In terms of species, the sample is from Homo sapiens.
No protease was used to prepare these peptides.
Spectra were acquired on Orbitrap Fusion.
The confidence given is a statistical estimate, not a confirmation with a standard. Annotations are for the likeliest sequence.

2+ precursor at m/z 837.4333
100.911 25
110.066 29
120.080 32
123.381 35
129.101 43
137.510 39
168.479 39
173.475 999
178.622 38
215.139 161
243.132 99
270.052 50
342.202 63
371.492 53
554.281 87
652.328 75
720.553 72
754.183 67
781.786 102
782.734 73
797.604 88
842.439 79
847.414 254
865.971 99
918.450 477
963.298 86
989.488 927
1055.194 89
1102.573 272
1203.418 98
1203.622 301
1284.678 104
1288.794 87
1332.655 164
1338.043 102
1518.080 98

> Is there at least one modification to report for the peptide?
None to report.

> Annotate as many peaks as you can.
  215.139 a_2+
  243.132 b_2+
  342.202 b_3+
  554.281 b_5-H2O+
  847.414 y_7+
  918.450 y_8+
  989.488 y_9+
  1102.573 y_10+
  1203.622 y_11+
  1284.678 b_12+
  1332.655 y_12+

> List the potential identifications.
ELVETIAATAREIEE, near certain

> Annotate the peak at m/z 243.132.
m/z 243.132 corresponds to b_2+, i.e. the first 2 residues (EL), charge 1+.